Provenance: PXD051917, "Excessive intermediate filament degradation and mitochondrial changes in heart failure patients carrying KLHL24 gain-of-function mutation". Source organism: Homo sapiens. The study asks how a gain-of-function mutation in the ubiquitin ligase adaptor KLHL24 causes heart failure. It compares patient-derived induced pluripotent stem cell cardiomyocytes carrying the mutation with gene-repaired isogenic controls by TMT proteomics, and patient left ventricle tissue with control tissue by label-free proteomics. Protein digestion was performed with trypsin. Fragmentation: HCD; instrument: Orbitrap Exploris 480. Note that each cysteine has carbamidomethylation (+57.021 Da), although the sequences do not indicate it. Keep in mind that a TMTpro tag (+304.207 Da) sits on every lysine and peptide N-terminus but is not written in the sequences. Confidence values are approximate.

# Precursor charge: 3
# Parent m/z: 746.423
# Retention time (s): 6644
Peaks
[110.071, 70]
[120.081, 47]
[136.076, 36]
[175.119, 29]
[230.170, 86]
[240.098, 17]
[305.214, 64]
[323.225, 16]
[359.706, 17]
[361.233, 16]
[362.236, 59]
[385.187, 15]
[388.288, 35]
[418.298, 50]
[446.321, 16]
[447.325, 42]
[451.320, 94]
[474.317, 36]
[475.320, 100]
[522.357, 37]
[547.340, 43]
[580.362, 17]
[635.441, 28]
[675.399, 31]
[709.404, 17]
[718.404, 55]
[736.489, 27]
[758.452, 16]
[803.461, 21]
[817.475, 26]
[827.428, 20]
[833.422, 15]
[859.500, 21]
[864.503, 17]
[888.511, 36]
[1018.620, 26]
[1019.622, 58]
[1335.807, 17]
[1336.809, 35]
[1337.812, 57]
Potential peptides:
* ENLGVALEIDGLEEK (90%)
Modifications: only the fixed ones
Calculated monoisotopic mass: 2236.2448 Da
Protein match: Coiled-coil domain-containing protein 167 (CCDC167, Q9P0B6)
Residues: 7-21
Species: Homo sapiens
Neutral mass: 2236.247 Da
Order not fixed by the main ion series: E1-G4, L7-L12
Peak labels:
* 305.214 = intact tag
* 451.320 = y1
* 580.362 = y2
* 709.404 = y3
* 718.404 = b4
* 817.475 = b5
* 888.511 = b6